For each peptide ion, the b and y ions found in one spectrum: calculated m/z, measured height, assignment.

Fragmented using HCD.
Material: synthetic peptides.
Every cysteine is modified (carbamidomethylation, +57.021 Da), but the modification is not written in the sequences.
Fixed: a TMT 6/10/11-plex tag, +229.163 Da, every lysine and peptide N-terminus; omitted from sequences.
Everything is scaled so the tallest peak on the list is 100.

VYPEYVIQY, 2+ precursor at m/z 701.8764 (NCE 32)
182.0812(5%) y1,
310.1397(9%) y2,
329.2386(8%) b1,
423.2238(2%) y3,
492.3019(23%) b2,
589.3547(1%) b3,
718.3973(50%) b4,
881.4606(100%) b5,
980.5291(92%) b6,
1093.6132(27%) b7,
1221.6716(1%) b8

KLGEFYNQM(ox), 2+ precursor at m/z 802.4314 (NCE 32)
166.0532(11%) y1,
294.1118(7%) y2,
408.1548(4%) y3,
443.7917(39%) b4++,
517.3259(49%) b5++,
571.2181(2%) y4,
587.4281(28%) b1,
598.8576(50%) b6++,
655.8791(100%) b7++,
700.5121(12%) b2,
719.9084(81%) b8++,
757.5336(8%) b3,
886.5762(40%) b4,
1033.6447(40%) b5,
1196.7080(29%) b6,
1310.7509(38%) b7,
1438.8094(4%) b8

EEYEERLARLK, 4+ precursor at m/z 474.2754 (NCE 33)
245.1835(1%) y2++,
329.2326(12%) y6+++,
358.7527(4%) y4++,
359.2128(12%) b1,
372.2468(100%) y7+++,
376.2757(23%) y1,
415.2947(15%) y5++,
469.2473(15%) b9+++,
469.6154(30%) y9+++,
488.2554(46%) b2,
489.3598(11%) y2,
512.6296(12%) y10+++,
533.2562(6%) b6++,
589.7982(3%) b7++,
625.3167(4%) b8++,
651.3187(17%) b3,
780.3613(33%) b4,
909.4039(3%) b5

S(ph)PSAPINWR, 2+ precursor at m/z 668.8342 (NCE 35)
175.1190(32%) y1,
343.1927(2%) y5++,
361.1983(10%) y2,
397.1686(100%) b1,
475.2412(6%) y3,
588.3253(1%) y4,
652.2905(14%) b4,
685.3780(36%) y5,
756.4152(13%) y6,
843.4471(7%) y7,
862.4273(5%) b6,
940.4999(100%) y8,
976.4702(6%) b7

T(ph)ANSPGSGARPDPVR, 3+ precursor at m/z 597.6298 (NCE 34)
175.1190(22%) y1,
371.2401(100%) y3,
411.1842(5%) b1,
482.2213(1%) b2,
554.7965(5%) y11++,
583.3198(6%) y5,
596.2643(2%) b3,
604.7847(2%) b10++,
655.3340(3%) y13++,
683.2963(2%) b4,
690.8525(8%) y14++,
710.8246(43%) b12++,
808.8852(3%) b14++